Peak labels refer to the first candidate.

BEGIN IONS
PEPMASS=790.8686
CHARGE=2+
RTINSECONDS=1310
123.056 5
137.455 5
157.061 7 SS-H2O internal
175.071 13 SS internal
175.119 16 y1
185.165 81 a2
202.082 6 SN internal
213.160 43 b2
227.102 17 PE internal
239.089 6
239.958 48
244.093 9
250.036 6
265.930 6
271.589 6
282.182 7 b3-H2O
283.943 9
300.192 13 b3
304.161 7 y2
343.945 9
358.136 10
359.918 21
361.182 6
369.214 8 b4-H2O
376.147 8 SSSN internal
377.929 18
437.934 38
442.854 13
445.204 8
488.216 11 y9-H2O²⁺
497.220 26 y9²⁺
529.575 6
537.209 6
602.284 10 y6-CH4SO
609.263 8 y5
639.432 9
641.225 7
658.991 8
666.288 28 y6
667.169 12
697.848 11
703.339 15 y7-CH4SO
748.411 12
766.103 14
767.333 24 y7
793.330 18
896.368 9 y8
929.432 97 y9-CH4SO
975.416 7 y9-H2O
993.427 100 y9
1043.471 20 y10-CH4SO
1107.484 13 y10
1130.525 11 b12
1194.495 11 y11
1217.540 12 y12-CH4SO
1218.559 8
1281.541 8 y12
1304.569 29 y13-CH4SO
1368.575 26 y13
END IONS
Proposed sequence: VISSSNPETGGTM(+15.99)ER
Certainty: very high
Calculated mass: 1579.7148 Da
Bond coverage: 12 of 14

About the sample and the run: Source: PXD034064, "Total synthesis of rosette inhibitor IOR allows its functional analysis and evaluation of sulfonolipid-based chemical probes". Proteolysis: trypsin.